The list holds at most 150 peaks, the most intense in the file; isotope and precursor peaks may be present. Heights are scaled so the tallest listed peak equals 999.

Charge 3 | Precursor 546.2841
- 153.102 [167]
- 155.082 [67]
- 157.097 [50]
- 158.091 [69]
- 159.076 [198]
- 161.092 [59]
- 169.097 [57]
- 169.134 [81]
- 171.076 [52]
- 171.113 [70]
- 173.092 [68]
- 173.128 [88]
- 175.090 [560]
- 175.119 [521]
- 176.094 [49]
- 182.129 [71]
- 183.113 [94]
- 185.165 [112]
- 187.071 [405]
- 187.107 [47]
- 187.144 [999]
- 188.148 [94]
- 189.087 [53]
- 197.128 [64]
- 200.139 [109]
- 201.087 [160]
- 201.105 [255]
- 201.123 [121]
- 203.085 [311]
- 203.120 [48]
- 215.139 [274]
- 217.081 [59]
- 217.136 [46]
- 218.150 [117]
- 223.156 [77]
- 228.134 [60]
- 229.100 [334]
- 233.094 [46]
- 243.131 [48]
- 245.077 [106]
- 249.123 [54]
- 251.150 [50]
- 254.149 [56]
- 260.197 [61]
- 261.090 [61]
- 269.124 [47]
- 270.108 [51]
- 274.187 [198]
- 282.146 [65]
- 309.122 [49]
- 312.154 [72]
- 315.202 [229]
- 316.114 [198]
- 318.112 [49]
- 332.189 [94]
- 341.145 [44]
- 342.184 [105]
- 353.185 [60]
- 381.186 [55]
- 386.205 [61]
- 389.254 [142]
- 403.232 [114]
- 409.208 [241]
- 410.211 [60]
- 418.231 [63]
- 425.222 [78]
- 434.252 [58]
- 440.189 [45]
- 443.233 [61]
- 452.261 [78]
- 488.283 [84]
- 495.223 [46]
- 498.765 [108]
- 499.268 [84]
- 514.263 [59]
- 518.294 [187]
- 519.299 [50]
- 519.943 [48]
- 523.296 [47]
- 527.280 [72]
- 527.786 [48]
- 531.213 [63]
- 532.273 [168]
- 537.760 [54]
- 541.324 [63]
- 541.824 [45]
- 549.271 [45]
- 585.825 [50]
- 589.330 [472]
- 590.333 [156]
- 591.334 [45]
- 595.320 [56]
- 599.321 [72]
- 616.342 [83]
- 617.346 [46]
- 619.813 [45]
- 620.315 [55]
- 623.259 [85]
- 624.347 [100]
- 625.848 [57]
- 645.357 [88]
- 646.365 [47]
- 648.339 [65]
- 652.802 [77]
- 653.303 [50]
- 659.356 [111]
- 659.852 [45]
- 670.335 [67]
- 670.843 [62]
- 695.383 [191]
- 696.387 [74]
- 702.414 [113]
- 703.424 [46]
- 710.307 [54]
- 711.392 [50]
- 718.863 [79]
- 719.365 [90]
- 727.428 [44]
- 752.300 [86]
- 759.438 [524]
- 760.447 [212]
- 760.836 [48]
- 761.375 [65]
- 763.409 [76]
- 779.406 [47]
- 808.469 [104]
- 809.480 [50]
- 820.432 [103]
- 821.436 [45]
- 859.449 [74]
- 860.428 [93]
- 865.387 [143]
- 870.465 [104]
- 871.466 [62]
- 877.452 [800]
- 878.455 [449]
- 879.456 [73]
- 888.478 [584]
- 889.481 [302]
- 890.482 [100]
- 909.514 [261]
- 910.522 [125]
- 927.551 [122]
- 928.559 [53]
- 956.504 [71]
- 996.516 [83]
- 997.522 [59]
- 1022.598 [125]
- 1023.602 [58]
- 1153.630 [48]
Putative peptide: ADEAPMITLATAHPAK (confidence 99%)
PTMs: none
Calculated mass: 1635.8290 Da
Mass error: +0.9 ppm
Protein match: Threonine synthase (thrC, Q5LNY2)
Location: 399-414
Residues the ladder does not order: A1-D2, A15-K16
Labelled peaks: 159.076 a2, 187.071 b2, 200.139 y2-H2O, 201.123 y2-NH3, 218.150 y2, 315.202 y3, 316.114 b3, 434.252 y4-H2O, 452.261 y4, 523.296 y5, 624.347 y6, 625.848 y12^2, 695.383 y7, 696.387 y7 13C, 808.469 y8, 809.480 y8 13C, 909.514 y9, 910.522 y9 13C, 1022.598 y10, 1023.602 y10 13C, 1153.630 y11
Probably co-isolated: VLKGEAPNTERPGAHLPPVDLEEVR/5 at m/z 545.50, with 175.119 y1, 274.187 y2, 403.232 y3, 532.273 y4, 645.357 y5, 859.449 y7, 956.504 y8

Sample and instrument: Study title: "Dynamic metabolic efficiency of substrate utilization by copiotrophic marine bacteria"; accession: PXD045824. Organisms in this study: Alteromonas macleodii and Ruegeria pomeroyi DSS-3. Sample details: strain: DSS-3; material: cells; medium: glucose + acetate. Protease for the digest: trypsin. Instrument used: Orbitrap Fusion.